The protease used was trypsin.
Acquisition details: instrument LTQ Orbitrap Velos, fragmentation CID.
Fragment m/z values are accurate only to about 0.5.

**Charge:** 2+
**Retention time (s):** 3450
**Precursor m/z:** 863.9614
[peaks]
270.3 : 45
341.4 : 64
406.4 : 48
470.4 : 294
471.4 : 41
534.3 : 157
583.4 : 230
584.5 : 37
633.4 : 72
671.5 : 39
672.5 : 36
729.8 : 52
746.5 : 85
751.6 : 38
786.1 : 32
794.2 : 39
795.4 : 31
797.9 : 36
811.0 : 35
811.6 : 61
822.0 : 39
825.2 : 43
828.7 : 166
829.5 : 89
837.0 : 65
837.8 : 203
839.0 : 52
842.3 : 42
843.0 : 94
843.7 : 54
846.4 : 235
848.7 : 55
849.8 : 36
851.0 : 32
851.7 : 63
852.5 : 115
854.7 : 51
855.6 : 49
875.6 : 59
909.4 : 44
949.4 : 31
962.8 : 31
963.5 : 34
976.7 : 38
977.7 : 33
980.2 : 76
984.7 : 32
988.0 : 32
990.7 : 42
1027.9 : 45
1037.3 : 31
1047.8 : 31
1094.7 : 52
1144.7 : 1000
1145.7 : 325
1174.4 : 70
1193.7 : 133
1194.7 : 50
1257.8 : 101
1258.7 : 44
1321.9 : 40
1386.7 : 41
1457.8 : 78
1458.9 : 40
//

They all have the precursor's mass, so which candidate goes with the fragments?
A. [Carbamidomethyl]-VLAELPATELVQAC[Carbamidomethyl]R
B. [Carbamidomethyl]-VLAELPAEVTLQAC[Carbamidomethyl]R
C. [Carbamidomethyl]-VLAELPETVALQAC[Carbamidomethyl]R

Option A, [Carbamidomethyl]-VLAELPATELVQAC[Carbamidomethyl]R.

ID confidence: 90%
Peak identities: 1144.7 (y(10)), 1145.7 (y(10) M+1), 470.4 (b(4)), 583.4 (b(5)), 534.3 (y(4)), 1193.7 (b(11)), 852.5 (b(8)), 1257.8 (y(11)), 746.5 (y(6)), 1457.8 (y(13)), 633.4 (y(5)), 341.4 (b(3)), 875.6 (y(7)), 1094.7 (b(10)), 1194.7 (b(11) M+1), 406.4 (y(3)), 270.3 (b(2)), 1258.7 (y(11) M+1), 1386.7 (y(12)), 471.4 (b(4) M+1), 1321.9 (b(12)), 1458.9 (y(13) M+1), 976.7 (y(8)), 751.6 (b(7)), 584.5 (b(5) M+1), 963.5 (b(9)-H2O), 786.1 (y(14)²⁺)